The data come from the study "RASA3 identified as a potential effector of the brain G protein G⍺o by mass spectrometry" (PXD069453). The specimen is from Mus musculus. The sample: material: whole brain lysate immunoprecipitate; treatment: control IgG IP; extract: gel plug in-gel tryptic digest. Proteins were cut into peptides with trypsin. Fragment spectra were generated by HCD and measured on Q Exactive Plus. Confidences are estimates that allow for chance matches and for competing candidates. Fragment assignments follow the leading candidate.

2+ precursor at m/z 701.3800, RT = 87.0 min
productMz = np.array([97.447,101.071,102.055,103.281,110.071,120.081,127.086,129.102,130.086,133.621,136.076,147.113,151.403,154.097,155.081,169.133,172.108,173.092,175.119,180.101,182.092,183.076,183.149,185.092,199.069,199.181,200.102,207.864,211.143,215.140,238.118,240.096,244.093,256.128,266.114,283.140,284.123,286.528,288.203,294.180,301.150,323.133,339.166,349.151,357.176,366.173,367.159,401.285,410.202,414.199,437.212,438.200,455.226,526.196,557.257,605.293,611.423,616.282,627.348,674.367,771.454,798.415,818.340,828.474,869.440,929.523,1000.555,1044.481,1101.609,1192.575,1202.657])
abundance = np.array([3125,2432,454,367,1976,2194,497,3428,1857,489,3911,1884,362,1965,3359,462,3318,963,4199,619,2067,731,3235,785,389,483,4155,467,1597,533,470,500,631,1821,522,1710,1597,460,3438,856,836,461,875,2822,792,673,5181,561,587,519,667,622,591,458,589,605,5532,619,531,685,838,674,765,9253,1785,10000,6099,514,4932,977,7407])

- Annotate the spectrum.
  175.12 is y1, 288.20 is y2, 401.29 is y3, 611.42 is y5, 771.45 is y6, 828.47 is y7, 929.52 is y8, 1000.56 is y9, 1101.61 is y10, 1202.66 is y11, 200.10 is b2, 301.15 is b3, 182.09 is b2-H2O, 183.08 is b2-NH3, 283.14 is b3-H2O, 284.12 is b3-NH3, 455.23 is b5-H2O, 557.26 is b6-NH3, 101.07 is a1, 172.11 is a2, 155.08 is int(AT-H2O), 173.09 is int(AT), 183.15 is int(PL-CO), 211.14 is int(PL)

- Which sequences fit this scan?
  QATTATGC(cam)PLLIR
Match probability: 0.99
Other contenders: n/a

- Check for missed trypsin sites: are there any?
  No.

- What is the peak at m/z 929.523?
  That's y8 at m/z 929.523, in other words the last 8 residues (TGCPLLIR), charge 1+.

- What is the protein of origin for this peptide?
  Phosphatidylinositol-3-phosphate phosphatase MTMR7 (Mtmr7, Q9Z2C9), residues 61 to 73.